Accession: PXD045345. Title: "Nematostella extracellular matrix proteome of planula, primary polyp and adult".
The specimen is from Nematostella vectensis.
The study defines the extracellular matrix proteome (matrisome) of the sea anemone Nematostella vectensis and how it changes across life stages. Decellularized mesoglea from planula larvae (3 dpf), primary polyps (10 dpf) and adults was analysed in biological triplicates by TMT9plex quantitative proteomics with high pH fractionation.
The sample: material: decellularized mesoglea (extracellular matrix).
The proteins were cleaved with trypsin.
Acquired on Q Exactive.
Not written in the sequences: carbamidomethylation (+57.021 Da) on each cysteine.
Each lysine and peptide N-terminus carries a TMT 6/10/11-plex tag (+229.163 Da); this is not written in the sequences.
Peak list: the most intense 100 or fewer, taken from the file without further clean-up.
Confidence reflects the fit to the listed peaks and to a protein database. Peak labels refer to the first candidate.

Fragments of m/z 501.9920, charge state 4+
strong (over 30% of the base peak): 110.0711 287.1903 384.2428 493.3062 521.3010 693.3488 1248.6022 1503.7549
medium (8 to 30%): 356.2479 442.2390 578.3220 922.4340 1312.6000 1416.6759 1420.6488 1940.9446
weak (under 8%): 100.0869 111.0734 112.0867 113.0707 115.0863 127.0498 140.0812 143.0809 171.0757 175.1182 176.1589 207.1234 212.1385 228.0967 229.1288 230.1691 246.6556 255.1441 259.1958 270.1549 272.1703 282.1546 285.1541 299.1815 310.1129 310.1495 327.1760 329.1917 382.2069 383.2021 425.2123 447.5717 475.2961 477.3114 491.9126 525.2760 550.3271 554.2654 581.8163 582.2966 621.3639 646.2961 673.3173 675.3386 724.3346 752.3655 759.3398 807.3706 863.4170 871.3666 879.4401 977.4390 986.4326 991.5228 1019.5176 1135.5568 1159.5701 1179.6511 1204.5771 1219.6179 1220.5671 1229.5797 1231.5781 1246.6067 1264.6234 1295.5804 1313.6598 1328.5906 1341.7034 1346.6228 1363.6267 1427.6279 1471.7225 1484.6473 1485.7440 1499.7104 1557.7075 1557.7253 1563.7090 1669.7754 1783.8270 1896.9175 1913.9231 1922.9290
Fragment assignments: immonium H = 110.0711, immonium H+i = 111.0734, immonium R-NH3 = 112.0867, int P[Oxidation]G-CO = 143.0809, int P[Oxidation]G = 171.0757, y1 = 175.1182, int P[Oxidation]GG = 228.0967, cleaved tag = 230.1691, y2-NH3 = 255.1441, a1 = 259.1958, int RP[Oxidation] = 270.1549, y2 = 272.1703, b1 = 287.1903, int HGD = 310.1129, int P[Oxidation]GR = 327.1760, y3 = 329.1917, a2 = 356.2479, b2 = 384.2428, y4-NH3 = 425.2123, y4 = 442.2390, a3 = 493.3062, b3 = 521.3010, y5-CH4SO = 525.2760, a4 = 550.3271, int P[Oxidation]GRP[Oxidation]GG = 554.2654, b4 = 578.3220, y6-CH4SO = 582.2966, y6 = 646.2961, b5-H2O = 675.3386, b5 = 693.3488, y8-CH4SO = 752.3655, y7 = 759.3398, b7 = 863.4170, y10-CH4SO = 922.4340, y10 = 986.4326, a8 = 991.5228, b8 = 1019.5176, y12-CH4SO = 1135.5568, b11-NH3 = 1229.5797, b11 = 1246.6067, y13-CH4SO = 1248.6022, y13-NH3 = 1295.5804, y13 = 1312.6000, y14-CH4SO = 1363.6267, b13 = 1416.6759, y15-CH4SO = 1420.6488, y14 = 1427.6279, y15 = 1484.6473, b14-CH4SO = 1499.7104, y16-CH4SO = 1557.7075, b14 = 1563.7090, b16-CH4SO = 1669.7754
Likeliest peptide: GPHGDP[Oxidation]GRP[Oxidation]GGP[Oxidation]GM[Oxidation]P[Oxidation]GPR
Probability: 75%
Other contenders: something unlisted (25%)
Precursor neutral mass: 2003.939 Da